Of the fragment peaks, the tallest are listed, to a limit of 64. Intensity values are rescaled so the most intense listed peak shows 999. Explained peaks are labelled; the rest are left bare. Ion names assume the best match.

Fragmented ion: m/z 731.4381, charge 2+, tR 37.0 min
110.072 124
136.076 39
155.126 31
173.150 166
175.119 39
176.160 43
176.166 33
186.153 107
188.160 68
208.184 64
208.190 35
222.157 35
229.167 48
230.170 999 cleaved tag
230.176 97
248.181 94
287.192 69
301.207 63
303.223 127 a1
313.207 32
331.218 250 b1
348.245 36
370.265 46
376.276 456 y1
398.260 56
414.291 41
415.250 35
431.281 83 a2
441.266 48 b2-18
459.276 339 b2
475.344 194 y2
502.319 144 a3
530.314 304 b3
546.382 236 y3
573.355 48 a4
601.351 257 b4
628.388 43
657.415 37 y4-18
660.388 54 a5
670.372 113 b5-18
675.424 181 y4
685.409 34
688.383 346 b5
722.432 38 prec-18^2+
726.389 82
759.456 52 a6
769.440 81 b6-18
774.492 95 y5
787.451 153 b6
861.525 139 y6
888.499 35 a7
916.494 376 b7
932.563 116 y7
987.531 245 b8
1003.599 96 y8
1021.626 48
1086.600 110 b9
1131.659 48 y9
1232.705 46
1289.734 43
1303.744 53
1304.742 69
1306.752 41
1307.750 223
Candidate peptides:
1. [TMT6plex]-TQAASVEAVK[TMT6plex] - very high, 99%
PTMs: a TMT 6/10/11-plex tag on the N-terminus and a TMT 6/10/11-plex tag on K10 | Molecular formula: C58[13C]8H114N14[15N]2O20 | Precursor mass error: +0.8 ppm | Explained intensity: 74% | Cleavages seen: 9 of 9 | From protein: DNA polymerase delta subunit 2 (POLD2, P49005) | Location: 268-277 | Precursor neutral mass: 1460.862 Da

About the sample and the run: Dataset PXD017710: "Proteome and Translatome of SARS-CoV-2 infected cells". Organism: Homo sapiens. Experimental condition: run type: fraction series; material: cells; fraction: 4. Protease for the digest: trypsin. Instrument: Q Exactive HF (fragmentation by HCD).